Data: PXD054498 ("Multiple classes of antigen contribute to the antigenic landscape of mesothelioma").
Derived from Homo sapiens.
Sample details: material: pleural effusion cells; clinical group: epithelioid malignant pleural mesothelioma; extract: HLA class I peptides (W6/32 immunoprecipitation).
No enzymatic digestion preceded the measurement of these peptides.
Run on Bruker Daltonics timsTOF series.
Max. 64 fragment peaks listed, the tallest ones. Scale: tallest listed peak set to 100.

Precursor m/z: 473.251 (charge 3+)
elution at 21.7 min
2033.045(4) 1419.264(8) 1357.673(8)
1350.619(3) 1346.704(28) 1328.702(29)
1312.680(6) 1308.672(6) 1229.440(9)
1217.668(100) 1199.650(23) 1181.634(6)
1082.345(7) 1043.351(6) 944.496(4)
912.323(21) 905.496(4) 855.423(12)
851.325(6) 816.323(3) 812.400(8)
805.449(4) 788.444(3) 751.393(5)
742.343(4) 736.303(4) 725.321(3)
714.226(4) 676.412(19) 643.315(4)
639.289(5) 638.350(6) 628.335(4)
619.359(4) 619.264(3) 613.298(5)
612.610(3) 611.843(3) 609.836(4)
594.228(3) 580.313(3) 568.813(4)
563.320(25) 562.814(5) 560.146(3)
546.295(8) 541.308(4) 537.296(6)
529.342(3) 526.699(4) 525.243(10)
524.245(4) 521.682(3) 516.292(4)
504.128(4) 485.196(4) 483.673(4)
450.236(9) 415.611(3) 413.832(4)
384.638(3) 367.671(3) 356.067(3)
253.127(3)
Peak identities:
y3: 450.236
y4: 563.320
y5: 676.412
y6: 805.449
y9: 1217.668
y10: 1346.704
b5: 613.298
b6: 742.343
b7: 855.423
b9++: 562.814
y4-NH3: 546.295
y9-H2O: 1199.650
y10-H2O: 1328.702
b6-NH3: 725.321
Leading candidate: AEQRQELLRQF
Confidence: 99%
Other candidates: none
Molecular formula: C61H100N20O19; Share of listed intensity explained: 53%; Backbone bonds with an ion: 7 of 10; Source protein: Plectin (PLEC, Q15149); Location: 3401-3411; Organism: Homo sapiens; Order taken from the database: Q3-Q5, Q10-F11